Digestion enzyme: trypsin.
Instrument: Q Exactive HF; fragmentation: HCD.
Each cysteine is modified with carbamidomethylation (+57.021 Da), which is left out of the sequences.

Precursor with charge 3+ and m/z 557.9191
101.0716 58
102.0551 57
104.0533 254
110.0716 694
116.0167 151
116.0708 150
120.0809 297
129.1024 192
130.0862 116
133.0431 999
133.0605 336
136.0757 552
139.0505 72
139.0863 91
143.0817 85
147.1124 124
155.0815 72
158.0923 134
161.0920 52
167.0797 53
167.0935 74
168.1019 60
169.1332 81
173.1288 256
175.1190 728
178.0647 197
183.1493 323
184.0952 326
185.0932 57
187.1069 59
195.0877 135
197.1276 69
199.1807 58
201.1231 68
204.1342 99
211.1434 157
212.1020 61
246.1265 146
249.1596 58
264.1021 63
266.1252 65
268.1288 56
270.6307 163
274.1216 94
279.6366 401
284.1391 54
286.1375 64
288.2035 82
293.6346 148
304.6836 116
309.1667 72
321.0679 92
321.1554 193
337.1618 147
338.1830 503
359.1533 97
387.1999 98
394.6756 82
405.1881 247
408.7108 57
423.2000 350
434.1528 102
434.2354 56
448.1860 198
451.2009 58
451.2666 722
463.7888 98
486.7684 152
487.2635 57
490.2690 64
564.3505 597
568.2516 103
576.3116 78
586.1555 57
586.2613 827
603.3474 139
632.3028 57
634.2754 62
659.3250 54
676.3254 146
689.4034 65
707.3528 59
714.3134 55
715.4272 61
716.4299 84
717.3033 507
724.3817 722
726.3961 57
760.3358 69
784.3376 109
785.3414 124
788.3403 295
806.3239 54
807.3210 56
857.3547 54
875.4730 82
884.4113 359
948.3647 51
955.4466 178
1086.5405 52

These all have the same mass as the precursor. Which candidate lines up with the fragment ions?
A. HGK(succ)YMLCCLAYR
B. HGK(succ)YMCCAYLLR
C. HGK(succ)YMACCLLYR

Candidate C, HGK(succ)YMACCLLYR. Compare the matched b and y ions: 10 for A, 11 for B and 17 for C.

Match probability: 0.99
Matched peaks:
- 104.0533: imm. M
- 110.0716: imm. H
- 133.0431: imm. C(cam)
- 136.0757: imm. Y
- 158.0923: y1-NH3
- 167.0935: a2
- 175.1190: y1
- 195.0877: b2
- 212.1020: b3++
- 246.1265: internal CL-CO
- 274.1216: internal CL
- 286.1375: internal GK(succ)
- 293.6346: b4++
- 321.0679: internal CC
- 321.1554: y2-NH3
- 338.1830: y2
- 359.1533: b5++
- 394.6756: b6++
- 405.1881: b3-H2O
- 423.2000: b3
- 434.1528: internal CCL
- 434.2354: y3-NH3
- 451.2666: y3
- 564.3505: y4
- 568.2516: b4-H2O
- 586.2613: b4
- 707.3528: y5-NH3
- 717.3033: b5
- 724.3817: y5
- 788.3403: b6
- 884.4113: y6
- 948.3647: b7
- 955.4466: y7